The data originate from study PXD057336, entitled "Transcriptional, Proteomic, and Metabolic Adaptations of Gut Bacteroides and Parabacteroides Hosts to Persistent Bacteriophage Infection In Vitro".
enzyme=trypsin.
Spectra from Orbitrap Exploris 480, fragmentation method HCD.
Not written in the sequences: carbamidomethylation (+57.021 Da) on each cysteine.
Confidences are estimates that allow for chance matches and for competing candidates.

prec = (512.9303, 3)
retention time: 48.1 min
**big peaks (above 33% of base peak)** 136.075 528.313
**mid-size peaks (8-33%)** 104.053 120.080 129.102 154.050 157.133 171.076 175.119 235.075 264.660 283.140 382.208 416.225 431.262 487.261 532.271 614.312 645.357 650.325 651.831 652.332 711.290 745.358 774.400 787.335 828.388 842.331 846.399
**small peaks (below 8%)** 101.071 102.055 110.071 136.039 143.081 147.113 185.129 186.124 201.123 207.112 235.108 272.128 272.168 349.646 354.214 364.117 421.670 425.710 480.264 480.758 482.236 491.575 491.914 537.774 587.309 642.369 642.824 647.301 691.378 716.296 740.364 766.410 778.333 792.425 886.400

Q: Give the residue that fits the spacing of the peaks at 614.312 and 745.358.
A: Gap: 131.046 | Match: methionine (M) | Residue mass: 131.040

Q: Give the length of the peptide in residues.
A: 13 amino acid residues.

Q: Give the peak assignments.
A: immonium Q = 101.071, immonium E = 102.055, immonium M = 104.053, y1-H2O = 129.102, immonium Y = 136.075, y1 = 147.113, y5²⁺ = 264.660, int PGQ = 283.140, int PGQV = 382.208, y4 = 431.262, y5 = 528.313, b5 = 614.312, y6 = 691.378, b6 = 745.358, y7 = 792.425, b7-H2O = 828.388, b7 = 846.399

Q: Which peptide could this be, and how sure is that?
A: KIQDEMTYPGQVK
ID confidence: almost certain, 99%
Further peaks fit a co-eluting peptide: HFDGTTGAVYASPGR (3+, m/z 512.58): y1 = 175.119, y4 = 416.225, y5 = 487.261, y6 = 650.325, b7 = 716.296, b8 = 787.335, b9 = 886.400